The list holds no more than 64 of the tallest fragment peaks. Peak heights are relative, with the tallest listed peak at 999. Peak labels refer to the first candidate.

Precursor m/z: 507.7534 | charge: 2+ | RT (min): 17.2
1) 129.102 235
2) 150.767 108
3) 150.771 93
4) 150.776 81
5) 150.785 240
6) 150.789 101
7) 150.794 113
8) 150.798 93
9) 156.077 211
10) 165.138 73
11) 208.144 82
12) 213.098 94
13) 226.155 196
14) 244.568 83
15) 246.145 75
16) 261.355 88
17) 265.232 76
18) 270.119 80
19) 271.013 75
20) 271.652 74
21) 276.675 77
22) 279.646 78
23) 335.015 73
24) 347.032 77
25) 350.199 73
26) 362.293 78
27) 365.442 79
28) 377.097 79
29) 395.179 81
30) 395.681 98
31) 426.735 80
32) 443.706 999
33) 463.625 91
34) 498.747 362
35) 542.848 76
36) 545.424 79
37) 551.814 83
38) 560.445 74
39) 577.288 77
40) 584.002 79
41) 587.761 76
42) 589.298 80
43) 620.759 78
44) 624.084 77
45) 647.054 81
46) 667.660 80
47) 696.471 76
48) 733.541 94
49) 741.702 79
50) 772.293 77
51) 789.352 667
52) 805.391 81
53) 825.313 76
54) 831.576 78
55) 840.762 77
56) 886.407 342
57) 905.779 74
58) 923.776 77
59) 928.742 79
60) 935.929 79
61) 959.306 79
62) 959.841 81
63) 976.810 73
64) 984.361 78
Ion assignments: y1 = 156.077, y2 = 213.098, y3 = 270.119, y8 = 789.352, y8++ = 395.179, y9 = 886.407, y9++ = 443.706, b2 = 226.155, b2-H2O = 208.144, p-H2O++ = 498.747
Possible identities:
#1 KPPTTGYGGH (confident)
PTMs: none; Precursor mass error: -0.8 ppm; Intensity explained: 40%; Protein match: pyruvate decarboxylase (CHLRE_03g165700v5, A0A2K3DWR0); Protein positions: 571-580; Organism: Chlamydomonas reinhardtii; Measured neutral mass: 1013.492 Da

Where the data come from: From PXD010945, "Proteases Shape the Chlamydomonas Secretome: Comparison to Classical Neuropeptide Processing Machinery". Source species: Chlamydomonas reinhardtii. Conditions of this sample: material: soluble secretome of mating gametes; extract: SDS-PAGE gel slice, tryptic digest. The digesting enzyme was trypsin. Acquisition instrument: Orbitrap Fusion.